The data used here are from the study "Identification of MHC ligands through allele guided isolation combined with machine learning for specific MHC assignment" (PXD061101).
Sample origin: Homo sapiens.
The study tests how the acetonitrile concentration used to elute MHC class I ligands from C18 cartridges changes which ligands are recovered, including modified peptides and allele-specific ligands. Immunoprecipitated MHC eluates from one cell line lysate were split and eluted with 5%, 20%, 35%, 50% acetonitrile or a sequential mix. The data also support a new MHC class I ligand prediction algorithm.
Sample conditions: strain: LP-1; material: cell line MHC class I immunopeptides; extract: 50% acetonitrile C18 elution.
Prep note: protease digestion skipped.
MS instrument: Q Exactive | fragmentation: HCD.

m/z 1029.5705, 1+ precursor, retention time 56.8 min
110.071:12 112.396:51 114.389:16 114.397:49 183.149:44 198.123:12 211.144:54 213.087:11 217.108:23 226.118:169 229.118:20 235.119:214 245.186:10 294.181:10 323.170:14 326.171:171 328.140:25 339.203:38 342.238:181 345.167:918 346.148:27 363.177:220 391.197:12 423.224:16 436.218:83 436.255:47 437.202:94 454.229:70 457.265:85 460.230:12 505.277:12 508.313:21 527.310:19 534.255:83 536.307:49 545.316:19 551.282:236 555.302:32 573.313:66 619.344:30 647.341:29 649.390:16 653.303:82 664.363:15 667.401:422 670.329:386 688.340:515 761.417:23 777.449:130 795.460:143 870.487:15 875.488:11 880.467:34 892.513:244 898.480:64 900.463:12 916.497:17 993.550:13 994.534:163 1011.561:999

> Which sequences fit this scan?
HPQPIDPLL (firm)

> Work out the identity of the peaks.
prec-H2O: 1011.561
b6: 688.340
y6: 667.401
b6-H2O: 670.329
y8: 892.513
int PQPID: 551.282
b3: 363.177
b2: 235.119
y3: 342.238
int PID: 326.171
int PQ: 226.118
y7: 795.460
y7-H2O: 777.449
y4: 457.265
int QPID: 454.229
b5: 573.313
b8: 898.480
int PI: 211.144
int PIDPL: 536.307
int PQPI: 436.255
int PI-CO: 183.149
int QPI: 339.203
b8-H2O: 880.467
b5-H2O: 555.302
int ID: 229.118
a5: 545.316
y6-H2O: 649.390
int PIDP: 423.224
a8: 870.487
int PQP: 323.170
imm. H: 110.071
int PQ-CO: 198.123
b4: 460.230
int DP: 213.087
y8-NH3: 875.488
y2: 245.186

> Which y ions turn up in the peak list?
y2, y3, y4, y6, y7 and y8.

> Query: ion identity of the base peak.
Ion prec-H2O is the peak at m/z 1011.561: the whole peptide after loss of water.

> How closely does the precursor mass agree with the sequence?
Expected m/z 1029.5728; deviation -2.2 ppm.

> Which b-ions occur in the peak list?
b2, b3, b4, b5, b6 and b8.